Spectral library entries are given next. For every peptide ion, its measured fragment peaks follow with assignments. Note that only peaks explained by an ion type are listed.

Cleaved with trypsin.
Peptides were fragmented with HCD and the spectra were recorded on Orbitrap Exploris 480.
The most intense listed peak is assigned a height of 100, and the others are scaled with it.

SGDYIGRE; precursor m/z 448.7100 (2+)
117.066	32	a2
136.076	39	immonium Y
145.062	57	b2
148.062	2	y1
173.057	2	internal-GD
214.131	3	internal-GR
242.079	3	b3-H2O
251.104	20	internal-DY-CO
260.089	63	b3
279.099	6	internal-DY
287.138	4	y2-NH3
304.164	3	y2
319.171	5	y5(2+)
336.121	4	internal-GDY
344.160	6	y3-NH3
361.185	90	y3
395.158	14	a4
423.150	7	b4
439.709	3	p-H2O(2+)
457.242	3	y4-NH3
474.270	100	y4
637.334	89	y5
734.357	5	y6-H2O
752.361	57	y6
791.374	6	y7-H2O
792.371	6	y7-H2O 13C
809.381	28	y7
Conf.: 0.99

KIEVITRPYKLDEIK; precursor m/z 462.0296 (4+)
102.056	11	immonium E
129.103	100	y1-H2O
130.087	22	y1-NH3
136.077	24	immonium Y
147.114	30	y1
201.124	12	internal-EV-CO
215.141	20	internal-IT
229.121	9	internal-EV
243.136	23	internal-IE
245.079	8	internal-DE
260.199	24	y2
309.182	6	y5(2+)
358.164	7	internal-LDE
371.235	11	b3
389.242	7	y3
453.275	7	b4-NH3
457.773	75	p-NH3(4+)
458.023	77	p-NH3(4+) 13C
470.301	9	b4
504.269	32	y4
529.308	27	b13(3+)
550.829	19	b9(2+)
573.007	9	y14(3+)
599.349	7	y5-H2O
614.876	10	b10(2+)
617.355	20	y5
631.864	33	y10(2+)
688.405	46	y11(2+)
729.425	8	y12-NH3(2+)
737.939	50	y12(2+)
793.453	9	b13(2+)
802.463	31	y13(2+)
1100.650	6	b9
Conf.: 0.99

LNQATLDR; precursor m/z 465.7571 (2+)
101.072	21	immonium Q
175.120	85	y1
200.140	11	a2
211.109	23	b2-NH3
228.135	32	b2
290.147	21	y2
339.167	18	b3-NH3
343.186	24	y6-H2O(2+)
356.196	16	b3
403.234	29	y3
504.280	82	y4
575.320	100	y5
686.351	27	y6-NH3
703.377	88	y6
817.419	54	y7
Conf.: 0.99

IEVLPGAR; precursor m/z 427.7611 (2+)
102.056	4	immonium E
112.088	2	immonium R-NH3
158.093	2	y1-NH3
175.121	10	y1
185.166	5	internal-VL-CO
200.620	7	y4(2+)
201.126	5	internal-EV-CO
213.163	3	internal-VL
215.140	47	a2
229.119	3	internal-EV
243.135	63	b2
342.204	19	b3
383.205	16	y4-NH3
400.233	73	y4
419.245	2	p-NH3(2+)
513.317	30	y5
612.386	100	y6
723.414	5	y7-H2O
741.429	51	y7
Conf.: 0.99